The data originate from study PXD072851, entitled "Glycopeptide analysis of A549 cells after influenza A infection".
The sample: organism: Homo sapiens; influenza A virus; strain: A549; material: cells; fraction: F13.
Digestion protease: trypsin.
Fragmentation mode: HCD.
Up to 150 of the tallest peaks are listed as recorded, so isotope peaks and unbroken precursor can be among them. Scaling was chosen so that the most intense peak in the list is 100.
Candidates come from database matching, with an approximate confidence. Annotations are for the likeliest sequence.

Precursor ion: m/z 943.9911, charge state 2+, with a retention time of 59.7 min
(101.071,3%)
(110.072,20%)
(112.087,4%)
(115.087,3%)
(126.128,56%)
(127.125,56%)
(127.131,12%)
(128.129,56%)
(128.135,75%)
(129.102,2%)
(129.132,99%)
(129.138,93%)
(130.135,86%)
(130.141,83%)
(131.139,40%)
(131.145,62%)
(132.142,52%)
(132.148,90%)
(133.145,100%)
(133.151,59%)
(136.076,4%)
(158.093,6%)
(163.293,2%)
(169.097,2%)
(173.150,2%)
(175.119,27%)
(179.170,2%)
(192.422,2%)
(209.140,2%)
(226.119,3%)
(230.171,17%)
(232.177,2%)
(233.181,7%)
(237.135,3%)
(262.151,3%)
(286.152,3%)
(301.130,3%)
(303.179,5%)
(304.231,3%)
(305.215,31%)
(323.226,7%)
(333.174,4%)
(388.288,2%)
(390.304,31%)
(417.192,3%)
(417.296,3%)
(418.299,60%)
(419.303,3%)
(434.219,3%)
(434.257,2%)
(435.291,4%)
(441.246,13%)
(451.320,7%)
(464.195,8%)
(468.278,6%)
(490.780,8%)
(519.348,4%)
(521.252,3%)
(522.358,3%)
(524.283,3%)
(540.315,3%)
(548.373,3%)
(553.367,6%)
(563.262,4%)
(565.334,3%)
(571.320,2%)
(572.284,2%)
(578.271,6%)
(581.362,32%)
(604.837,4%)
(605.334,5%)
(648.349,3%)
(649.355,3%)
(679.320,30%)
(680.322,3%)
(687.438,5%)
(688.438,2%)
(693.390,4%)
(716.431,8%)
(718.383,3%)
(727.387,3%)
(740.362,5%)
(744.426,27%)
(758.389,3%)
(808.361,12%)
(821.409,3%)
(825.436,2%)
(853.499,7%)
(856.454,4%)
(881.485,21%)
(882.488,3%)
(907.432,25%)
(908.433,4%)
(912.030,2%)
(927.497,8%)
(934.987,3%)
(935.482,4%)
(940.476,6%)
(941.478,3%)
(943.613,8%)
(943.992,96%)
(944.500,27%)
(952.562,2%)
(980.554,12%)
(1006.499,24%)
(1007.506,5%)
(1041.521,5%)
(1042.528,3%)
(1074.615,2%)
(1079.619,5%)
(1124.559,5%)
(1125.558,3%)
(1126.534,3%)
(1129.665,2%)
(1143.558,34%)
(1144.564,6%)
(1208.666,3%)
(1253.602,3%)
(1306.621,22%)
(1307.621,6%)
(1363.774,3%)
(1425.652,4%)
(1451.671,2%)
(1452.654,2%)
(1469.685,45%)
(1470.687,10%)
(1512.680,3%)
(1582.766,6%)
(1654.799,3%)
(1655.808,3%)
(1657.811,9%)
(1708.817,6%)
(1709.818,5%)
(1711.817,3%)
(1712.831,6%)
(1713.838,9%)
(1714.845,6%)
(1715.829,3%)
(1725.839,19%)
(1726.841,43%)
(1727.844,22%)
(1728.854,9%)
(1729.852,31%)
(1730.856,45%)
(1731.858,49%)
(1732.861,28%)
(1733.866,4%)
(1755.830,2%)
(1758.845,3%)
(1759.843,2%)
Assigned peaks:
- y1 +R, 175.119
- y3 +GA, 303.179
- y4 +M, 434.219
- y5 +S, 521.252
- y6 +G, 578.271
- y7 +T, 679.320
- y8 +E, 808.361
- y9 +V, 907.432
- y10 +V, 1006.499
- y11 +H, 1143.558
- y11^2, 572.284
- y12 +Y, 1306.621
- y13 +Y, 1469.685
- b1 +[TMTpro]-I, 418.299
- b2 +Y, 581.362
- b3 +Y, 744.426
- b4 +H, 881.485
- b5 +V, 980.554
- b6 +V, 1079.619
- b7 +E, 1208.666
- b7^2, 604.837
- b10^2 +TGS, 727.387
- y1-NH3, 158.093
- y3-NH3, 286.152
- y4-NH3, 417.192
- y11-NH3, 1126.534
- y13-H2O, 1451.671
- y13-NH3, 1452.654
- b10-H2O^2, 718.383
- a1, 390.304
- a2, 553.367
- a3, 716.431
- a5, 952.562
- p-H2O^2, 934.987
- p^2, 943.992
- int HV-CO, 209.140
- int HV, 237.135
- int YH, 301.130
- int YYH, 464.195
- int YYHV, 563.262
- H immonium, 110.072
- R-NH3 immonium, 112.087
- Y immonium, 136.076
- cleaved tag, 305.215
- tag reporter, 126.128
- tag reporter, 127.125
- tag reporter, 127.131
- tag reporter, 128.129
- tag reporter, 128.135
- tag reporter, 129.132
- tag reporter, 129.138
- tag reporter, 130.135
- tag reporter, 130.141
- tag reporter, 131.139
- tag reporter, 131.145
- tag reporter, 132.142
- tag reporter, 132.148
- tag reporter, 133.145
- tag reporter, 133.151
- b1 iso1, 419.303
- b7^2 iso1, 605.334
- y7 iso1, 680.322
- b4 iso1, 882.488
- y9 iso1, 908.433
- p-H2O^2 iso1, 935.482
- p^2 iso1, 944.500
- y10 iso1, 1007.506
- y11 iso1, 1144.564
- y12 iso1, 1307.621
- y13 iso1, 1470.687
Best candidate: [TMTpro]-IYYHVVETGSMGAR
Match confidence: 99%
Molecular formula: C78[13C]7H132N20[15N]2O24S | Error: -0.2 ppm | Bonds covered: 12 of 13 | Protein: Transmembrane 9 superfamily member 2 (TM9SF2, Q99805) | Residues: 216-229